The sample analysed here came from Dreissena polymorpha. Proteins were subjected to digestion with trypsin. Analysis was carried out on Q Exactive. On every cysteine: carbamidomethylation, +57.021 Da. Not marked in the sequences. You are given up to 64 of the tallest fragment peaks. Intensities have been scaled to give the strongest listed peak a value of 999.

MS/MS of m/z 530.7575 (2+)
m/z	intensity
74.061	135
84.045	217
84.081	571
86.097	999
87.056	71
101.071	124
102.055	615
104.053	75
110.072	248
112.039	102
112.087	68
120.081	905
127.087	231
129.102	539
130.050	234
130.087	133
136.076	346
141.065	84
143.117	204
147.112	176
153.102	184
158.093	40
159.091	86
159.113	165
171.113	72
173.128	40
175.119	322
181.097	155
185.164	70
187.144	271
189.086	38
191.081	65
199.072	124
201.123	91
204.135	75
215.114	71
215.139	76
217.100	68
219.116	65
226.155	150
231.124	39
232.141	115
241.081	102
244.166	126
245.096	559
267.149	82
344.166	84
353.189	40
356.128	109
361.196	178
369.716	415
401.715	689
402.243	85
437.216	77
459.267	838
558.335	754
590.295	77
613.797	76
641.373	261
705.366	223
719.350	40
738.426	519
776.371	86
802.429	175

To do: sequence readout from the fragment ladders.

Taking the precursor at m/z 530.7575 with its charge of 2+, we get a neutral mass of 1059.500 Da.

The y ladder begins at 19.018 (water plus a proton) and is read from the C-terminus:
y1 175.119: +156.101 = R
y2 232.141: +57.022 = G
y4 402.243: +170.102 = a gap (could be A + V, or G + L/I, in either order)
y5 459.267: +57.024 = G
y6 558.335: +99.068 = V
y7 705.366: +147.031 = M(+15.99)
y8 802.429: +97.063 = P
What is left from the last y ion to MH+: 258.08 = a mass that would fit E + E

So far the sequence reads <258.08>PM(ox)VG<170.102>GR, with masses in place of the unread parts.

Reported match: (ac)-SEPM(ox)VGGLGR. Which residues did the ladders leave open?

258.08 = (ac)-SE (calculated 258.085)
170.102 = GL (calculated 170.106)
The peptide's calculated mass is 1059.502 Da.

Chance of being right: 99%
Marked peaks:
ion	m/z
y1	175.119
y2	232.141
y4	402.243
y5	459.267
y6	558.335
y7	705.366
y7(2+)	353.189
y8	802.429
y8(2+)	401.715
b1	130.050
y1-NH3	158.093
y2-NH3	215.114
y7-CH4SO	641.373
y8-CH4SO	738.426
y8-CH4SO(2+)	369.716
b2-H2O	241.081
a1	102.055
PM(ox)V internal	344.166
Imm-E-H2O	84.045
Imm-L/I	86.097
Imm-M	104.053
Imm-R-NH3	112.087